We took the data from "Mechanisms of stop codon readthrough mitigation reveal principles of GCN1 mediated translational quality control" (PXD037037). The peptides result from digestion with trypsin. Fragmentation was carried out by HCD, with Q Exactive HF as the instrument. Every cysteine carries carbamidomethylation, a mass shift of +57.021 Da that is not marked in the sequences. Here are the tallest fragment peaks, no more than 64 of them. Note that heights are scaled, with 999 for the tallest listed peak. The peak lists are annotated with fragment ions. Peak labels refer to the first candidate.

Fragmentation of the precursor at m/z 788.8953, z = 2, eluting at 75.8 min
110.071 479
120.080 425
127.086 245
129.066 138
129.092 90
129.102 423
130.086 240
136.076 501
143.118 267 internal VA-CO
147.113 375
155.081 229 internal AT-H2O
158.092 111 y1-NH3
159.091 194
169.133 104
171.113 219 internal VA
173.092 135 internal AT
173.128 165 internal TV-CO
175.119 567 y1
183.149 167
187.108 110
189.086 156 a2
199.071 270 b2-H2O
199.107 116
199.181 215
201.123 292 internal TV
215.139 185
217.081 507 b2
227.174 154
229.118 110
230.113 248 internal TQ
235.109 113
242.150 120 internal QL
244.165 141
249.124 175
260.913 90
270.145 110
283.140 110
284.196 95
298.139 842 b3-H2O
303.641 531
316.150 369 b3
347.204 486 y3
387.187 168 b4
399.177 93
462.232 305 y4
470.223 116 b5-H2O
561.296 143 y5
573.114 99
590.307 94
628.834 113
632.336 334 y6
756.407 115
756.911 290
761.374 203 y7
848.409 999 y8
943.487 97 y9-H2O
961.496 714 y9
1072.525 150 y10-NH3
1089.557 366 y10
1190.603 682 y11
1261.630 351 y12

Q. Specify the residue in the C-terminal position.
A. Arginine, symbol R.

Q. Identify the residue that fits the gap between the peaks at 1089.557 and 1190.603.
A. Gap: 101.046 | Match: threonine (T) | Residue mass: 101.048

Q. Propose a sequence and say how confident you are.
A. DTVATQLSEAVDATR
How sure: 0.99

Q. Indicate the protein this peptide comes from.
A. Perilipin-3 (PLIN3, O60664, Homo sapiens), residues 141 to 155.

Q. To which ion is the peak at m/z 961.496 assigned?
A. m/z: 961.496 | Ion: y9 | Description: the last 9 residues (LSEAVDATR), charge 1+

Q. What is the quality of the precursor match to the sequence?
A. The m/z should be 788.8943 in theory, so the error is +1.3 ppm.

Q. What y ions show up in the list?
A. y1, y3, y4, y5, y6, y7, y8, y9, y10, y11 and y12.